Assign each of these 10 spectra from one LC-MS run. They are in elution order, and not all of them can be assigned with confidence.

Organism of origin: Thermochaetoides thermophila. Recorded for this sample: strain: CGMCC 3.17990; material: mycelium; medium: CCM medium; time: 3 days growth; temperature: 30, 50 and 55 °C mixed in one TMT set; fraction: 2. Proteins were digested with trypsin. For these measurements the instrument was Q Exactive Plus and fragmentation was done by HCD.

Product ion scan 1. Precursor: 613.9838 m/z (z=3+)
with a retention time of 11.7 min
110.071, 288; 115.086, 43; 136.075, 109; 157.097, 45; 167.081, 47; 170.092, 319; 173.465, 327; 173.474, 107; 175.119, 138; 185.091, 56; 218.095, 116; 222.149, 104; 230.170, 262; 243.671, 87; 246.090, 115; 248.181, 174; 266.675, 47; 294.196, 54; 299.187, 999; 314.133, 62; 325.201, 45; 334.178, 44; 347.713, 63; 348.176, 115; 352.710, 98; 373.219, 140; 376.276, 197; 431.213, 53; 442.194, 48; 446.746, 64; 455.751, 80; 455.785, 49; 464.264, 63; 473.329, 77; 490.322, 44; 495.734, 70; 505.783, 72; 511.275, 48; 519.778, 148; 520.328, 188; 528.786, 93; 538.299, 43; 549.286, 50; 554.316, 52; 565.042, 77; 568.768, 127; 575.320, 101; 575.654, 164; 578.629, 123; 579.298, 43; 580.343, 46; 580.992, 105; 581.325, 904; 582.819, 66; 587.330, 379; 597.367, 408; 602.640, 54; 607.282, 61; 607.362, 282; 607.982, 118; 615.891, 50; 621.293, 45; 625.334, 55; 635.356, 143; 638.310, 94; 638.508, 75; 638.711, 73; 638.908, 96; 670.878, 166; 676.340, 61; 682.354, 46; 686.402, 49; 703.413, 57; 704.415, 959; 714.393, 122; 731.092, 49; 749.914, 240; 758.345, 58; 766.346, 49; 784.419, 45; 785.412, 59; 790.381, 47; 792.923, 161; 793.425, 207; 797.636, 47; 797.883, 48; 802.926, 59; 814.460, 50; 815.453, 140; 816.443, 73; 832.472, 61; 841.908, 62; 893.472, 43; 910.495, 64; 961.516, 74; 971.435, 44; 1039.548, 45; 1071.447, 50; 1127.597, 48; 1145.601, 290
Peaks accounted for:
- 157.10: PS-CO internal
- 167.08: PS-H2O internal
- 185.09: PS internal
- 222.15: b2^2+
- 230.17: cleaved tag
- 299.19: b4-H3PO4^2+
- 314.13: PSE internal
- 347.71: b5-H3PO4^2+
- 348.18: b4^2+
- 352.71: y5^2+
- 376.28: y1
- 431.21: b6-H2O^2+
- 442.19: PSEQ internal
- 455.75: b7-H3PO4^2+
- 495.73: b7-H2O^2+
- 519.78: b8-H3PO4^2+
- 520.33: y3
- 568.77: b8^2+
- 581.33: precursor-H3PO4^3+
- 597.37: b4-H3PO4
- 607.36: y4
- 607.98: precursor-H2O^3+
- 686.40: y5-H2O
- 704.42: y5
- 814.46: y6-H2O
- 815.45: y6-NH3
- 832.47: y6
- 910.50: b7-H3PO4
- 961.52: y7
- 1127.60: y9-H2O
- 1145.60: y9
Rank 1: [TMT6plex]-GRAT[Phospho]PSEQPSGSK[TMT6plex]
Conf.: 98%
Close rivals: none

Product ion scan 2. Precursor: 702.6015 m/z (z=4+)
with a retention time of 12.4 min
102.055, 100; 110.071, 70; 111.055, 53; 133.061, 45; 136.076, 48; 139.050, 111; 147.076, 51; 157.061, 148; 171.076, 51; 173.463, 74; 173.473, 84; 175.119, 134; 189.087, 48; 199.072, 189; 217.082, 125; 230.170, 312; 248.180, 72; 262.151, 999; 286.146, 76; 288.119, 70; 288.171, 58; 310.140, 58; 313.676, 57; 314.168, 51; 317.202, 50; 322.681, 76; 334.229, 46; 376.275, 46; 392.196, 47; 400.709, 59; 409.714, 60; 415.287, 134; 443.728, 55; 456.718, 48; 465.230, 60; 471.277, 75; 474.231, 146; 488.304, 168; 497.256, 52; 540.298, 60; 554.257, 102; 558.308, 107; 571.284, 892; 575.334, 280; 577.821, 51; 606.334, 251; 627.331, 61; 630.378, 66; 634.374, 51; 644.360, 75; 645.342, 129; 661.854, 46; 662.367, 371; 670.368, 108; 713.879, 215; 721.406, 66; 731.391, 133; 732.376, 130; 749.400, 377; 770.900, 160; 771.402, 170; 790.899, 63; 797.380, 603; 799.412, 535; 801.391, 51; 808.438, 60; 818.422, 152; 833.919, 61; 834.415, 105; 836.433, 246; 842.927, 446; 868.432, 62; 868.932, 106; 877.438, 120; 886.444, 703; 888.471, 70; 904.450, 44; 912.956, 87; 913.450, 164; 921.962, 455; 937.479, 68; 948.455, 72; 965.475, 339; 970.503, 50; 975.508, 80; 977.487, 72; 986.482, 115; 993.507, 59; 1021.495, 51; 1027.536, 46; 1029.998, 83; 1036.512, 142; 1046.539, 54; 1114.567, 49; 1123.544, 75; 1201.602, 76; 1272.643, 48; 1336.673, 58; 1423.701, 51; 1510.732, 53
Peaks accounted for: none
Rank 1: not identified

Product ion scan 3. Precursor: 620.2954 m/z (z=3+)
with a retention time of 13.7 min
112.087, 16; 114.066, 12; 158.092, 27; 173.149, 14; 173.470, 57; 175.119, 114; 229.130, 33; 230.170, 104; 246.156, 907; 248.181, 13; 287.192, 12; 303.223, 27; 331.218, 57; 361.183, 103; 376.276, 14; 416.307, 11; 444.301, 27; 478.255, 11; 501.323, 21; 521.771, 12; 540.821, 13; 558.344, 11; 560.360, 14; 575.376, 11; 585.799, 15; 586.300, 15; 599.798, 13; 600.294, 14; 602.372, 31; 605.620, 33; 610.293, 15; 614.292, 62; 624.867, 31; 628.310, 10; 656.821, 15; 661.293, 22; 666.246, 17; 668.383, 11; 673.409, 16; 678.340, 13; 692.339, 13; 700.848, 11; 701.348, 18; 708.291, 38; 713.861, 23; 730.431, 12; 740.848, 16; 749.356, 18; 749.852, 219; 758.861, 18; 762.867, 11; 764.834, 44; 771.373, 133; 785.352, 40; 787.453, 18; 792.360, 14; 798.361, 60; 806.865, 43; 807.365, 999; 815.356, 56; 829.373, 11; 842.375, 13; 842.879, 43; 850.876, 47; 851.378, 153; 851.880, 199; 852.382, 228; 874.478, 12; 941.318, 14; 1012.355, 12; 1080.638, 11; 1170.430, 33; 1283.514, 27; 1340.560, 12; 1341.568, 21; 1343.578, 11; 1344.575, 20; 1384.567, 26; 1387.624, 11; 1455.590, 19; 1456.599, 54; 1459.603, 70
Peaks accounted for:
- 112.09: immonium R-NH3
- 158.09: y1-NH3
- 175.12: y1
- 229.13: y2-NH3
- 230.17: cleaved tag
- 246.16: y2
- 303.22: a1
- 331.22: b1
- 361.18: y3
- 416.31: a2
- 444.30: b2
- 501.32: b3
- 602.37: b4
- 614.29: precursor-H2O^3+
- 666.25: y7-NH3
- 673.41: b5
- 708.29: y16^2+
- 730.43: b6
- 764.83: y17^2+
- 787.45: b7
- 874.48: b8
Rank 1: [TMT6plex]-TLGTAGGSSSQGGADDAR + a sodium ion in place of a proton (+21.982 Da) (site open)
Conf.: 90%
Close rivals: none

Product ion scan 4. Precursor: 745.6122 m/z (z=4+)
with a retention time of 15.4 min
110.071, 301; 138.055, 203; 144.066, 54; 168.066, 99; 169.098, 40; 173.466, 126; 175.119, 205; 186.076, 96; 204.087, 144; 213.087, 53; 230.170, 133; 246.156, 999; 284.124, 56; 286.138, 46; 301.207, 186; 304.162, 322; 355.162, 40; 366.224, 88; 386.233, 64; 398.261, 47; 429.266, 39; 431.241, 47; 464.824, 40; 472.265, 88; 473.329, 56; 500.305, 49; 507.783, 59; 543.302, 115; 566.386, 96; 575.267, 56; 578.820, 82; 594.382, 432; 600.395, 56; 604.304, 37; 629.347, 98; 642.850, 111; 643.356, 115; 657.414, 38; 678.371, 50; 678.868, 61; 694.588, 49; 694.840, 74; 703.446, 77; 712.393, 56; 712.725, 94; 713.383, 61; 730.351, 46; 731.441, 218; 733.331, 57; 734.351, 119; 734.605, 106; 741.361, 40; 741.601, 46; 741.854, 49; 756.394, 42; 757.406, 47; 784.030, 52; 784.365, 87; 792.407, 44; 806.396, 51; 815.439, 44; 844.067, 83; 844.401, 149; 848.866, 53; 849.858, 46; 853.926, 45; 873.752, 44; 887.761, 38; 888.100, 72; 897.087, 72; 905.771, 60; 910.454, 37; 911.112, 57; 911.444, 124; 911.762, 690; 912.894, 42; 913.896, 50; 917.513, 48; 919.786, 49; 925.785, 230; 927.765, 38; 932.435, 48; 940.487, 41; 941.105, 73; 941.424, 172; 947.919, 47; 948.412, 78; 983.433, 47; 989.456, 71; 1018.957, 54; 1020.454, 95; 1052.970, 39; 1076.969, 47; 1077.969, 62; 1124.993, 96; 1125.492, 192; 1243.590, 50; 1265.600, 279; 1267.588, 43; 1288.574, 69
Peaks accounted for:
- 110.07: immonium H
- 175.12: y1
- 230.17: cleaved tag
- 284.12: PDA internal
- 301.21: b1
- 304.16: y2
- 355.16: PDAA internal
- 366.22: b5^2+
- 398.26: b2
- 431.24: PPVH internal
- 472.27: b7^2+
- 507.78: b8^2+
- 543.30: b9^2+
- 566.39: a4
- 578.82: b10^2+
- 594.38: b4
- 642.85: b11^2+
- 643.36: b11^2+ isotope
- 678.37: b12^2+
- 678.87: b12^2+ isotope
- 703.45: a5
- 730.35: y7
- 731.44: b5
- 741.36: precursor-NH3^4+
- 756.39: b14-H2O^2+
- 792.41: b15-NH3^2+
- 911.44: y9-H2O
- 947.92: y20^2+
- 948.41: y20^2+ isotope
- 983.43: y21^2+
- 1018.96: y22^2+
- 1124.99: y24^2+
- 1125.49: y24^2+ isotope
Rank 1: [TMT6plex]-APPVHPDAAAQASSAEGGQGAQSAGPNER with a sodium ion in place of a proton (+21.982 Da) (unlocalised)
Conf.: 40%
Close rivals: none

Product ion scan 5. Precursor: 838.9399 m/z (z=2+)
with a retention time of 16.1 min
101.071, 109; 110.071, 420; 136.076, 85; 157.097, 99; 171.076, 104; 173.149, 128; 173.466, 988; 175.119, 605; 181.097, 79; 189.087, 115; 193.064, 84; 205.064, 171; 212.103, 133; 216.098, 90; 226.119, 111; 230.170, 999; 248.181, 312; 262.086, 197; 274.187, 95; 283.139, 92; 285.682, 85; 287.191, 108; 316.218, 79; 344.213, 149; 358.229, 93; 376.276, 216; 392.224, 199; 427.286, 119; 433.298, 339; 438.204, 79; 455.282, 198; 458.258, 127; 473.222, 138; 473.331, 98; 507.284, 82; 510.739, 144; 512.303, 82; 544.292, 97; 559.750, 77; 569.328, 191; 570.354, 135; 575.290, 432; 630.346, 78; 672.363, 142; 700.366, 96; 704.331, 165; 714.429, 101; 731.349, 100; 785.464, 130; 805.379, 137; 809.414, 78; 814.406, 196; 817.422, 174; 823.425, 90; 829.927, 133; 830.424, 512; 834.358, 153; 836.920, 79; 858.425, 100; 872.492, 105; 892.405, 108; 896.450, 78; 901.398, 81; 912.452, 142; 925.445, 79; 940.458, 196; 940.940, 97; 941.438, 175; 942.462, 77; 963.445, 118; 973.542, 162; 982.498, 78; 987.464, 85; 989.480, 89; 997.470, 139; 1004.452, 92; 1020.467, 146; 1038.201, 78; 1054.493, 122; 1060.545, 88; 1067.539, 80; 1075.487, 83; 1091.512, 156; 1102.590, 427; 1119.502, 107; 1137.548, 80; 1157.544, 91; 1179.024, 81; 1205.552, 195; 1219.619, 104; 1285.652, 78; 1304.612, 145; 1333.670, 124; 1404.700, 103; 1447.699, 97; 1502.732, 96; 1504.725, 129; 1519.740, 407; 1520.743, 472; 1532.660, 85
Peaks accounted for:
- 175.12: y1
- 230.17: cleaved tag
- 274.19: y2
- 316.22: a1
- 344.21: b1
- 458.26: b2
- 714.43: y7
- 785.46: y8
- 872.49: y9
- 973.54: y10
- 1102.59: y11
Rank 1: [TMT6plex]-NNN[Deamidated]ETSAGANVVVR picked at isotope +2
Conf.: 80%
Close rivals: [TMT6plex]-NNNETSAGANVVVR picked at isotope +3 (confidence 10%)

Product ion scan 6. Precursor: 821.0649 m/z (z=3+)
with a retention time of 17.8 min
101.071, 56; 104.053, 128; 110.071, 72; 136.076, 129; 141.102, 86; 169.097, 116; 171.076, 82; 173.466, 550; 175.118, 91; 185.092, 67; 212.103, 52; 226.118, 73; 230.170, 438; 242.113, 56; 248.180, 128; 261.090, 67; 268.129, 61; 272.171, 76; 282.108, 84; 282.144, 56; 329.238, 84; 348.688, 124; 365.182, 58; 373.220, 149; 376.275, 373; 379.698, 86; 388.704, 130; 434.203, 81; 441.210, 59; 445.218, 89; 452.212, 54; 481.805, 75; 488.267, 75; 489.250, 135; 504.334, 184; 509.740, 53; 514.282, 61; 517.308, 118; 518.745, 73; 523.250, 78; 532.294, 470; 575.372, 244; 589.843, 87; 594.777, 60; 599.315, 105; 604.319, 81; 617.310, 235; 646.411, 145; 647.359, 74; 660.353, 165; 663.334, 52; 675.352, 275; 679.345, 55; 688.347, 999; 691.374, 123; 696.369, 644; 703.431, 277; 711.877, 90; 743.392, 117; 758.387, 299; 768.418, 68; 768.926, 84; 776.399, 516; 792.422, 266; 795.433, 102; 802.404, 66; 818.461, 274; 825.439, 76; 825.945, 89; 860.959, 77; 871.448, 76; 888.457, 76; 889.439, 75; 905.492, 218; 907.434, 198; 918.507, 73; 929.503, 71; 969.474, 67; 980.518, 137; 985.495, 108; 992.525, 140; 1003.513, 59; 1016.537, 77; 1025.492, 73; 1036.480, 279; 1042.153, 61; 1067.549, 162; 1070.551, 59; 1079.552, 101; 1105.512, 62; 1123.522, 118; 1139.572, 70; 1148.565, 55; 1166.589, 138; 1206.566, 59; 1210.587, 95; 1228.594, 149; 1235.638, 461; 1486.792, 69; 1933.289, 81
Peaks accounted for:
- 101.07: immonium Q
- 104.05: immonium M
- 230.17: cleaved tag
- 376.28: y1
- 504.33: y2
- 575.37: y3
- 604.32: b4
- 646.41: y4
- 647.36: a5
- 675.35: b5
- 703.43: y5
- 758.39: b6-H2O
- 776.40: b6
- 818.46: y6
- 888.46: y7-NH3
- 889.44: b7-H2O
- 905.49: y7
- 907.43: b7
- 992.53: y8
- 1036.48: b8
- 1079.55: y9
- 1105.51: b9-H2O
- 1123.52: b9
- 1148.57: y10-H2O
- 1166.59: y10
- 1206.57: b10-H2O
Rank 1: [TMT6plex]-TDSAATMESTASSSSN[Deamidated]GAAQK[TMT6plex]
Conf.: 99%
Close rivals: none

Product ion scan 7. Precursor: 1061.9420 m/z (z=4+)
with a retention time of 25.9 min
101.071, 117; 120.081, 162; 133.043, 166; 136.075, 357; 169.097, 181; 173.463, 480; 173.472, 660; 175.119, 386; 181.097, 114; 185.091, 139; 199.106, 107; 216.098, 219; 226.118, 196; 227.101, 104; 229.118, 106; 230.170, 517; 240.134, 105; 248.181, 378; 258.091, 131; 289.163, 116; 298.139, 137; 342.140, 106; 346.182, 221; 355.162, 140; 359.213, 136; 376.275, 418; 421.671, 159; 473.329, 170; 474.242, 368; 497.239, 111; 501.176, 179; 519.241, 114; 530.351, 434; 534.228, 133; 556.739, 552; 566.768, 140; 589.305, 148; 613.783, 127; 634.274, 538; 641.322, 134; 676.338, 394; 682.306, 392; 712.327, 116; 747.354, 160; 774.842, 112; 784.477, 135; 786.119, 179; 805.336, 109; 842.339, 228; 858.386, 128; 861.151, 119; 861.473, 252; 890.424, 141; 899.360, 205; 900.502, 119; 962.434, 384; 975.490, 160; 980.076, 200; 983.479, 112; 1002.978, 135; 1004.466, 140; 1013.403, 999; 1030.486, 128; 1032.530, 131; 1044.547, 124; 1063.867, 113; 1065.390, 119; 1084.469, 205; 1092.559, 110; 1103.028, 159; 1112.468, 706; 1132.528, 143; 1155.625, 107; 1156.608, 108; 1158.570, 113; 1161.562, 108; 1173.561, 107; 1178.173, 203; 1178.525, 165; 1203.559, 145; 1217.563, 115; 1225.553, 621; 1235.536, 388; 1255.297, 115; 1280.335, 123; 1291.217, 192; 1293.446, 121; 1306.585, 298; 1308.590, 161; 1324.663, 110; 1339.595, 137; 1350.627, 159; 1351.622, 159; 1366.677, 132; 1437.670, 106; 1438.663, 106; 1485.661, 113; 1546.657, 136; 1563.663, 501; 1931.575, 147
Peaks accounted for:
- 101.07: immonium Q
- 133.04: immonium C(cam)
- 136.08: immonium Y
- 175.12: y1
- 230.17: cleaved tag
- 289.16: y2
- 346.18: y3
- 359.21: b1
- 474.24: y5
- 501.18: PC[Carbamidomethyl]AGD internal
- 519.24: b2
- 634.27: y6
- 682.31: b3
- 747.35: y7
- 842.34: b4
- 858.39: y8-NH3
- 899.36: b5
- 962.43: y9
- 1013.40: b6
- 1065.39: y20^2+
- 1084.47: a7
- 1112.47: b7
- 1178.53: y11
- 1225.55: b8
- 1235.54: y12
- 1306.59: y13
- 1546.66: y15-NH3
- 1563.66: y15
Rank 1: [TMT6plex]-EC[Carbamidomethyl]YC[Carbamidomethyl]GNVLN[Deamidated]TGSVEVSDGDC[Carbamidomethyl]SM[Oxidation]PC[Carbamidomethyl]AGDTSQLC[Carbamidomethyl]GAGNR picked at isotope +1
Conf.: 90%
Close rivals: none

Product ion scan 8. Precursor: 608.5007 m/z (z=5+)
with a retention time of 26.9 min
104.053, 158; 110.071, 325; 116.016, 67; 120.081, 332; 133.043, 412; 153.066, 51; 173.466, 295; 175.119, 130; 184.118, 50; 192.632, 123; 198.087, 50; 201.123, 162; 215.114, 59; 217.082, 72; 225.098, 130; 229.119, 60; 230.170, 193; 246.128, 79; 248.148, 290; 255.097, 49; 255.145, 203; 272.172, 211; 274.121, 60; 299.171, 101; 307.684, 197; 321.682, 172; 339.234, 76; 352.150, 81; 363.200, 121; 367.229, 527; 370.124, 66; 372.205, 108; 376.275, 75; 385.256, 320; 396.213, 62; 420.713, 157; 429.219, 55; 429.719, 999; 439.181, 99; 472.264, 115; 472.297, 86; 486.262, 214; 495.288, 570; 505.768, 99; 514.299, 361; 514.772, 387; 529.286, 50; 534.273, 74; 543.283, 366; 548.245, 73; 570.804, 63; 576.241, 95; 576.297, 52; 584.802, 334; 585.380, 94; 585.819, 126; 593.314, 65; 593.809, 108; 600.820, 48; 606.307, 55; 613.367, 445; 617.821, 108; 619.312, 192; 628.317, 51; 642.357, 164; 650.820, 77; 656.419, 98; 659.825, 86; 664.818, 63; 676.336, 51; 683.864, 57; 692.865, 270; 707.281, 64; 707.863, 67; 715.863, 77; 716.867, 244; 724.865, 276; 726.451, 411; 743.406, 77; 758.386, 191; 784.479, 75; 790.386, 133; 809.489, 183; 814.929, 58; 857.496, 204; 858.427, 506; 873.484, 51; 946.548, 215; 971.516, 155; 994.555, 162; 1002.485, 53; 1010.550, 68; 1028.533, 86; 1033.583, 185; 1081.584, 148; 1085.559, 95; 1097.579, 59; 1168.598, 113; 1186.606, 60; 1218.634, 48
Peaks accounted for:
- 104.05: immonium M
- 110.07: immonium H
- 120.08: immonium F
- 133.04: immonium C(cam)
- 175.12: y1
- 184.12: b1^2+
- 201.12: DL-CO internal
- 217.08: TD internal
- 225.10: HS internal
- 229.12: DL internal
- 230.17: cleaved tag
- 246.13: C[Carbamidomethyl]L-CO internal
- 248.15: b2^2+
- 255.15: y2-NH3
- 272.17: y2
- 274.12: C[Carbamidomethyl]L internal
- 321.68: b3^2+
- 339.23: a1
- 363.20: b4-H2O^2+
- 367.23: b1
- 372.21: b4^2+
- 385.26: y3
- 420.71: b5-H2O^2+
- 429.72: b5^2+
- 486.26: b6^2+
- 495.29: b2
- 505.77: b7-H2O^2+
- 514.30: y4
- 514.77: b7^2+
- 534.27: b8-H2O^2+
- 543.28: b8^2+
- 584.80: b9-H2O^2+
- 593.81: b9^2+
- 600.82: y10-H2O^2+
- 613.37: y5
- 642.36: b3
- 664.82: b10-H2O^2+
- 726.45: y6
- 743.41: b4
- 857.50: y7
- 858.43: b5
- 971.52: b6
- 994.56: y8
- 1028.53: b7
- 1081.58: y9
- 1085.56: b8
- 1168.60: b9-H2O
- 1186.61: b9
- 1218.63: y10
Rank 1: [TMT6plex]-HQFTDLGGTC[Carbamidomethyl]LM[Oxidation]PNHSHMLVELPR picked at isotope +3
Conf.: 50%
Close rivals: [TMT6plex]-HQFTDLGGTC[Carbamidomethyl]LMPN[Deamidated]HSHM[Oxidation]LVELPR picked at isotope +2 (confidence 45%); [TMT6plex]-HQFTDLGGTC[Carbamidomethyl]LMPNHSHM[Oxidation]LVELPR picked at isotope +3 (confidence 5%)

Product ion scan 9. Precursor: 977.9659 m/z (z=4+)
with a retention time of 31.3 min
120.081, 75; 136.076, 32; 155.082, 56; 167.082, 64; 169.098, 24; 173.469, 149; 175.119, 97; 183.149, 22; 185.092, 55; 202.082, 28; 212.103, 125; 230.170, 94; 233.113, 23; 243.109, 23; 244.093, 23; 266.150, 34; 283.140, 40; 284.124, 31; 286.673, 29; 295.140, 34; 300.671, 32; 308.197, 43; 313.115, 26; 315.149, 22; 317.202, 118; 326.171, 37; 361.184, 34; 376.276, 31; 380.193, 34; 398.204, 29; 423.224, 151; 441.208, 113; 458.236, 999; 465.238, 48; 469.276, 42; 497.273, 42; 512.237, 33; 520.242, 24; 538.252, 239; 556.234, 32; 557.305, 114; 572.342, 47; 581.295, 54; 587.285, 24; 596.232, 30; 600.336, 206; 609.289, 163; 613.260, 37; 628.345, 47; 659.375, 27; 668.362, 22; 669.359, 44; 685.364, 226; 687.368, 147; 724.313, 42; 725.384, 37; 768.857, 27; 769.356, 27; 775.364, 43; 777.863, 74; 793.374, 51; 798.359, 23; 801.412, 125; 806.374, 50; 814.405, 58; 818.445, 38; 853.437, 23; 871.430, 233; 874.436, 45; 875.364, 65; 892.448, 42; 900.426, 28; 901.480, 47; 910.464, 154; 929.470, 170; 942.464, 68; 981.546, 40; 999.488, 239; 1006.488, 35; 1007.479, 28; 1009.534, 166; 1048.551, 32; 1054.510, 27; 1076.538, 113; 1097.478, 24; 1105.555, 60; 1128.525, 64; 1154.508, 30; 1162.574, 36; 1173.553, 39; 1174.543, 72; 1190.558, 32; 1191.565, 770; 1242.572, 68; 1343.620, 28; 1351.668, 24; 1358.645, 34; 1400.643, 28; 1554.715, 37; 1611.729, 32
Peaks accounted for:
- 120.08: immonium F
- 155.08: GP internal
- 167.08: PS-H2O internal
- 169.10: AP internal
- 175.12: y1
- 185.09: PS internal
- 202.08: SN internal
- 212.10: GPG internal
- 230.17: cleaved tag
- 243.11: NQ internal
- 244.09: NE internal
- 284.12: DAP internal
- 308.20: PPL internal
- 317.20: b1
- 326.17: PLD internal
- 361.18: y3
- 398.20: PSVGG internal
- 423.22: DPPL internal
- 441.21: y4-NH3
- 458.24: y4
- 497.27: PSVGGV internal
- 512.24: PLDDA internal
- 538.25: PPLDD internal
- 556.23: PGGTNE internal
- 557.31: y5
- 572.34: a3
- 600.34: b3
- 609.29: PPLDDA internal
- 628.35: y6
- 659.38: a4
- 669.36: b4-H2O
- 685.36: y7
- 687.37: b4
- 768.86: y17-H2O^2+
- 769.36: y17-NH3^2+
- 777.86: y17^2+
- 801.41: b5
- 806.37: y18^2+
- 814.41: y8
- 871.43: y9
- 901.48: a6
- 929.47: b6
- 942.46: y10
- 999.49: y11
- 1054.51: y24^2+
- 1076.54: b7
- 1128.53: y12
- 1173.55: b8-H2O
- 1174.54: b8-NH3
- 1191.57: b8
- 1242.57: y13
- 1343.62: y14
- 1358.65: y30^2+
- 1400.64: y15
- 1554.72: y17
- 1611.73: y18
Rank 1: [TMT6plex]-SPWSNQFDPPLDDAPSVGGVGPGGTNEGAGEGAVPGER picked at isotope +2
Conf.: 99%
Close rivals: none

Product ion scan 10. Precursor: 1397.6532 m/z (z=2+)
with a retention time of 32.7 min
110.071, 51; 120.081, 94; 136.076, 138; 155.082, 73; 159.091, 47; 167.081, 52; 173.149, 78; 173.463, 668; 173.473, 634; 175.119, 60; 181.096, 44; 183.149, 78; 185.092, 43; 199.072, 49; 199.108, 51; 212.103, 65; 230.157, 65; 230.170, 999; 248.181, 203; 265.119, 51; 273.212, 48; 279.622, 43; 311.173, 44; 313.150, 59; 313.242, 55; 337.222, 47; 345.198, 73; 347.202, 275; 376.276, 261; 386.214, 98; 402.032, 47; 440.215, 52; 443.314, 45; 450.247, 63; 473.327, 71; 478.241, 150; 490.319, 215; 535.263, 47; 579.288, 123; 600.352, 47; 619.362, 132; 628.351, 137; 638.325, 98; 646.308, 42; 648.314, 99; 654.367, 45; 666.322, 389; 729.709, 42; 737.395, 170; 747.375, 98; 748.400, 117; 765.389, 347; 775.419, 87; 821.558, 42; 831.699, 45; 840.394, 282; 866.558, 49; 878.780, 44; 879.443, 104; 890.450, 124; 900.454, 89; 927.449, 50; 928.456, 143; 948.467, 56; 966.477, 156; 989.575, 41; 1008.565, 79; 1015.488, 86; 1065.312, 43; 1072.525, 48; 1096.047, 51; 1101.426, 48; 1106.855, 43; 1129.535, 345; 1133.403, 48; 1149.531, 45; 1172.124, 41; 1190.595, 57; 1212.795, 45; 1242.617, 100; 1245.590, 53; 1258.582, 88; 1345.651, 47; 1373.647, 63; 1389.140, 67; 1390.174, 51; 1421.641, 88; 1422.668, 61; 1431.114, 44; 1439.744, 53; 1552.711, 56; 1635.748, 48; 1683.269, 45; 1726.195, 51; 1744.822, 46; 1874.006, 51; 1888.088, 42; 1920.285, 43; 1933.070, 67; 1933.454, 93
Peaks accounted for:
- 136.08: immonium Y
- 230.17: cleaved tag
- 345.20: b1
- 376.28: y1
- 490.32: y2
- 619.36: y3
- 646.31: b4-H2O
- 748.40: y4
- 879.44: y5
- 948.47: y6-H2O
- 966.48: y6
- 1129.54: y7
- 1258.58: y8
- 1421.64: y9
Rank 1: [TMT6plex]-N[Deamidated]MTSVYSGGLMYEYSMEENK[TMT6plex] picked at isotope +2
Conf.: 90%
Close rivals: none